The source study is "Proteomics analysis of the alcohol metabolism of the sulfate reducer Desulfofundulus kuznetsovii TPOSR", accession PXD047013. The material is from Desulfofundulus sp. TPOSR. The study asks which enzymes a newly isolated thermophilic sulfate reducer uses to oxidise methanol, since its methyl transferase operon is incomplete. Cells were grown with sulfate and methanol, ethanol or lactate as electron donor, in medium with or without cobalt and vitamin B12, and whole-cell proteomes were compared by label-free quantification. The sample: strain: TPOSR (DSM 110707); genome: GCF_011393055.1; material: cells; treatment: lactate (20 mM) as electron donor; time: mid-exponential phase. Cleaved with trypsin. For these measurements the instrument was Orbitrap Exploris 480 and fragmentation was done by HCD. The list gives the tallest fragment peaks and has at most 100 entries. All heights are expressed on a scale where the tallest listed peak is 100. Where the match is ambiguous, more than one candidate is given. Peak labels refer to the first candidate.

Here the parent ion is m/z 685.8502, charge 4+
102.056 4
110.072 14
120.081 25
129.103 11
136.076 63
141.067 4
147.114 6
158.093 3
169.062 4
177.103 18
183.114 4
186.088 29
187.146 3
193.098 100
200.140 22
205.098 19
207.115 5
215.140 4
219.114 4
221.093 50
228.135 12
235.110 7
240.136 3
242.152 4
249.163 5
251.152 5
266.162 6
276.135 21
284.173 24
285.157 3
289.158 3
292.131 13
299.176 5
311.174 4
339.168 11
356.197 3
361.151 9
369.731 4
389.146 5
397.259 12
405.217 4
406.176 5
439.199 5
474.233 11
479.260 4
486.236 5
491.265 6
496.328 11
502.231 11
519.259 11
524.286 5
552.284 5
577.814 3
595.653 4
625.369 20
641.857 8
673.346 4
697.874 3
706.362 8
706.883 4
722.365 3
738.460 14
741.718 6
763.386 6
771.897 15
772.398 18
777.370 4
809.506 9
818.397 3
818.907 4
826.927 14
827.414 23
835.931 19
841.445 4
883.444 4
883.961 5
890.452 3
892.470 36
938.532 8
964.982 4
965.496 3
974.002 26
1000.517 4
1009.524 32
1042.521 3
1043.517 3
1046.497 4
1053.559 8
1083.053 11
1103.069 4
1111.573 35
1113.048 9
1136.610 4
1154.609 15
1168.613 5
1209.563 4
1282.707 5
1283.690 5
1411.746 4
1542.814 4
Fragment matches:
m/z 147.11: y1
m/z 284.17: y2
m/z 397.26: y3
m/z 496.33: y4
m/z 625.37: y5
m/z 738.46: y6
m/z 369.73: y6++
m/z 938.53: y8
m/z 1053.56: y9
m/z 1154.61: y10
m/z 577.81: y10++
m/z 1282.71: y11
m/z 641.86: y11++
m/z 1411.75: y12
m/z 1542.81: y13
m/z 771.90: y13++
m/z 835.93: y14++
m/z 892.47: y15++
m/z 974.00: y16++
m/z 1009.52: y17++
m/z 673.35: y17+++
m/z 1083.05: y18++
m/z 722.37: y18+++
m/z 1111.57: y19++
m/z 221.09: b2
m/z 292.13: b3
m/z 406.18: b4
m/z 519.26: b5
m/z 129.10: y1-H2O
m/z 266.16: y2-H2O
m/z 1136.61: y10-H2O
m/z 697.87: y12-NH3++
m/z 763.39: y13-NH3++
m/z 826.93: y14-H2O++
m/z 827.41: y14-NH3++
m/z 883.96: y15-NH3++
m/z 965.50: y16-NH3++
m/z 1000.52: y17-H2O++
m/z 1103.07: y19-NH3++
m/z 389.15: b4-NH3
m/z 502.23: b5-NH3
m/z 777.37: b8-NH3
m/z 193.10: a2
m/z 491.27: a5
m/z 158.09: int. AN-CO
m/z 177.10: int. GF-CO
m/z 186.09: int. AN
m/z 200.14: int. NL-CO
m/z 205.10: int. GF
m/z 207.12: int. YA-CO
m/z 219.11: int. FA
m/z 228.14: int. NL
m/z 235.11: int. YA
m/z 242.15: int. LQ
m/z 251.15: int. LH
m/z 276.14: int. GFA
m/z 285.16: int. NLG
m/z 299.18: int. ANL
m/z 356.20: int. ANLG
m/z 405.22: int. YLQ
m/z 439.20: int. GFAY
m/z 102.06: E immonium
m/z 110.07: H immonium
m/z 120.08: F immonium
m/z 136.08: Y immonium
m/z 772.40: y13++ isotope
Proposed peptide: GYANLGFAYLQMEKTDEAIEVLHK [firm]
Mods: none
Calculated monoisotopic mass: 2739.3578 Da
Precursor error: +5.1 ppm
Intensity explained: 84%
Cleavages seen: 21 of 23
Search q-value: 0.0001
Observed mass: 2739.372 Da
Order taken from the database: G1-Y2, E17-A18